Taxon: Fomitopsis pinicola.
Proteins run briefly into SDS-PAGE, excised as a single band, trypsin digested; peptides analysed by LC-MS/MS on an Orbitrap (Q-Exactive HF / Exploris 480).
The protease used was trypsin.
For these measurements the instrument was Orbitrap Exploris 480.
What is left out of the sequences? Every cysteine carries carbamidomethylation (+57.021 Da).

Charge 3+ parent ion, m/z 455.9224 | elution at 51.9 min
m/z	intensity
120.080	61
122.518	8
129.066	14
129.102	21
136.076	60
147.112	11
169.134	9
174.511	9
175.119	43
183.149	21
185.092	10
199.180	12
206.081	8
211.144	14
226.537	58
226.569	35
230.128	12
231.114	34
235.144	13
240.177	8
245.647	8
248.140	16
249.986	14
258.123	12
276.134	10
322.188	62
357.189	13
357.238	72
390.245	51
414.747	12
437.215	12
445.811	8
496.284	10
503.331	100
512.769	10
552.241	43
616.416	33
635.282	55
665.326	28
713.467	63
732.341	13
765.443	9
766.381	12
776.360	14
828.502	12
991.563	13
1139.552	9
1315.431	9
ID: QFVYDPLISKR, confident
Molecular formula: C64H100N16O17; Theoretical neutral mass: 1364.7452 Da; Mass error: +0.1 ppm; Bond coverage: 8 of 10; Observed mass: 1364.745 Da; Stretches of unproven order: Q1-F2, S9-K10
Fragment ions: 120.08 [imm. F], 136.08 [imm. Y], 175.12 [y1+], 183.15 [int. PL-CO], 211.14 [int. PL], 248.14 [a2+], 258.12 [b2-H2O+], 276.13 [b2+], 357.19 [b3-H2O+], 357.24 [y6++], 390.25 [y3+], 414.75 [y7++], 496.28 [y8++], 503.33 [y4+], 616.42 [y5+], 635.28 [b5-H2O+], 713.47 [y6+], 732.34 [b6-H2O+], 828.50 [y7+], 991.56 [y8+]